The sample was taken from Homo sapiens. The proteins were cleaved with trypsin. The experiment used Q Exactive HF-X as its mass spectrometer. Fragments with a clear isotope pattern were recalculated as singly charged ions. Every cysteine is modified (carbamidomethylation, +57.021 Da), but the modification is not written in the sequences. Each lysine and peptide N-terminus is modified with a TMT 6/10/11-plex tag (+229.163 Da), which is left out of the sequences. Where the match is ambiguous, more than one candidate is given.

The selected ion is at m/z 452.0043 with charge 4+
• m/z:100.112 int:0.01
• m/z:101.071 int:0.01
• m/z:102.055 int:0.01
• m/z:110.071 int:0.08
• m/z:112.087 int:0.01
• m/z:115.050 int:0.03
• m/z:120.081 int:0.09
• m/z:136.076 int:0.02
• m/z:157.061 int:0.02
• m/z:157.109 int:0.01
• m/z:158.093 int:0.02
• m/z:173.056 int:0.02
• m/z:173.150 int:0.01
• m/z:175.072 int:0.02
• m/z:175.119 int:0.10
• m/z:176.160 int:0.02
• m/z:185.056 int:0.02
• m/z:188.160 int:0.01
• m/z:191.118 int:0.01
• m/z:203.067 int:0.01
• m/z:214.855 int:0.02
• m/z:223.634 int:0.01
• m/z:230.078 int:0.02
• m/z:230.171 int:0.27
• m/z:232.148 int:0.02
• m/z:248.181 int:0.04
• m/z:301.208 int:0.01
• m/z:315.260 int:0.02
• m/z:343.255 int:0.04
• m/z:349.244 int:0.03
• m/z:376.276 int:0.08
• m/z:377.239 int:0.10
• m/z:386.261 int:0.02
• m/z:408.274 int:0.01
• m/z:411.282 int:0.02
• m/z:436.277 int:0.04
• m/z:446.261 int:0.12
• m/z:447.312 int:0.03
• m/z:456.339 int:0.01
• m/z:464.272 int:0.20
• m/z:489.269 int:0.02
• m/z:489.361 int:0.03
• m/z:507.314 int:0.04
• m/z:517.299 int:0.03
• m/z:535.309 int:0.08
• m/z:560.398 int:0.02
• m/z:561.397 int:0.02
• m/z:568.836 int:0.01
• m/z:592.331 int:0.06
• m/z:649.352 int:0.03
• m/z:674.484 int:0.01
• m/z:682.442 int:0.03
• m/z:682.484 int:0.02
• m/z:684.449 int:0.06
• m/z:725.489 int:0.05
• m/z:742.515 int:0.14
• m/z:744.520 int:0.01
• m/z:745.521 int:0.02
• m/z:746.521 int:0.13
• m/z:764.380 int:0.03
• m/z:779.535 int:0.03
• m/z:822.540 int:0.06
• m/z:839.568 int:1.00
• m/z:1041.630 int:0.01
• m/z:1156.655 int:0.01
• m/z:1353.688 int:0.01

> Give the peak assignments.
mz,ion
112.087,immonium R-NH3
115.050,internal-GG
120.081,immonium F
157.109,y1-H2O
158.093,y1-NH3
173.056,internal-GD
175.072,internal-DS-CO
175.119,y1
185.056,internal-DS-H2O
203.067,internal-DS
230.078,internal-GGD
230.171,cleaved tag
349.244,a1
377.239,b1
436.277,a2
446.261,b2-H2O
464.272,b2
507.314,a3
517.299,b3-H2O
535.309,b3
592.331,b4
649.352,b5
725.489,y4-NH3
742.515,y4
764.380,b6
822.540,y5-NH3
839.568,y5
1041.630,y7
1156.655,y8

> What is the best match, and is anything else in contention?
FSAGGDSDPPLKR [0.99]

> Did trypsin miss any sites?
n = 1; after K12.

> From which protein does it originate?
Zinc finger CCCH domain-containing protein 11A (ZC3H11A, O75152), residues 289 to 301.